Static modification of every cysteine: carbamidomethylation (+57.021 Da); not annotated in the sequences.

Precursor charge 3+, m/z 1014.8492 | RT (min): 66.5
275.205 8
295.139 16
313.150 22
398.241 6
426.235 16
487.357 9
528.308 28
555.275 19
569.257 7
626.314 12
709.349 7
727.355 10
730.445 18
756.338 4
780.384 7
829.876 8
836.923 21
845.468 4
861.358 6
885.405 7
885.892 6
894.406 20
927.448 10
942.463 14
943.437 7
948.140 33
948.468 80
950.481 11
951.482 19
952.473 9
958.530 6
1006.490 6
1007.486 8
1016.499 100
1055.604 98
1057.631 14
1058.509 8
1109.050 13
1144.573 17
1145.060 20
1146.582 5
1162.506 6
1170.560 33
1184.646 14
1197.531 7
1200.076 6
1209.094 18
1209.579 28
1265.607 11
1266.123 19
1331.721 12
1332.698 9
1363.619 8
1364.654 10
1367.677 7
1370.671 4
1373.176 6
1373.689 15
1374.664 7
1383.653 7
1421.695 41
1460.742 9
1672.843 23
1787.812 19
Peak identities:
275.21,y2 +KK
487.36,y4 +VL
730.45,y6 +QD
845.47,y7 +D
1055.60,y9 +PL
528.31,y9++
1184.65,y10 +E
1331.72,y11 +F
1460.74,y12 +E
1672.84,y14 +PD
836.92,y14++
1058.51,y18++
1109.05,y19++ +T
1144.57,y20++ +A
1209.09,y21++ +E
1265.61,y22++ +L
1373.18,y24++ +SQ
1421.70,y25++ +P
1370.67,b13
1200.08,y21-H2O++
1364.65,y24-NH3++
295.14,internal PSQ-H2O
313.15,internal PSQ
426.24,internal PSQL
555.28,internal PSQLE
569.26,internal PLDQD
626.31,internal PSQLEA
1373.69,y24++ iso1
Call: TVPSQLEATAEKDPDEFEPLDQDVLKK, probability 0.90
PTMs: none | Mass error: +5.8 ppm | Share of listed intensity explained: 46% | Residues the ladder does not order: T1-V2, S4-Q5, A10-D13, P14-D15, P19-L20, Q22-D23, V24-L25

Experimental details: The sample is from Nasonia vitripennis. Proteins were digested with trypsin. Spectra from Q Exactive HF.